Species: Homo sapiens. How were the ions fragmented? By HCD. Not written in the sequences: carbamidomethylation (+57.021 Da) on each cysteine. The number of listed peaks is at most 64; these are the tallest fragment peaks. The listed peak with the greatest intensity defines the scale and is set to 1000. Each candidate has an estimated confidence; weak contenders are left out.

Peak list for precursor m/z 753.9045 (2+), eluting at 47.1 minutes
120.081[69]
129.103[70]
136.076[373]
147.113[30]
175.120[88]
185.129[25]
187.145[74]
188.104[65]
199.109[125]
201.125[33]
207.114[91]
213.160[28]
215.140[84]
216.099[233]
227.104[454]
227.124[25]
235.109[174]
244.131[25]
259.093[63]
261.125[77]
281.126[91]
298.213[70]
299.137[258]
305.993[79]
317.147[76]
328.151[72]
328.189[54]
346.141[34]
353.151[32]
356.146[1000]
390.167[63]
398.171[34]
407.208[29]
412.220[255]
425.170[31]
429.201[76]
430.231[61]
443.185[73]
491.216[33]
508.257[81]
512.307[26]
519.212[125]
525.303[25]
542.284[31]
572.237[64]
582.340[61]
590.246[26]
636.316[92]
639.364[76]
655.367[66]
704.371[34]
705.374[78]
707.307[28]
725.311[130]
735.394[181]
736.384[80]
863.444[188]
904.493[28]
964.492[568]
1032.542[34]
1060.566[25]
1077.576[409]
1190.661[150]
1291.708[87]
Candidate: NTTLLTQVQTTMR
Posterior probability: 99%
Calculated mass: 1505.7872 Da
Share of listed intensity explained: 36%
Bonds covered: 9 of 12
Measured neutral mass: 1505.794 Da
Peak annotations: 175.120 = y1; 188.104 = a2; 216.099 = b2; 299.137 = b3-H2O; 317.147 = b3; 407.208 = y3; 412.220 = b4-H2O; 430.231 = b4; 508.257 = y4; 525.303 = b5-H2O; 636.316 = y5; 863.444 = y7; 964.492 = y8; 1077.576 = y9; 1190.661 = y10; 1291.708 = y11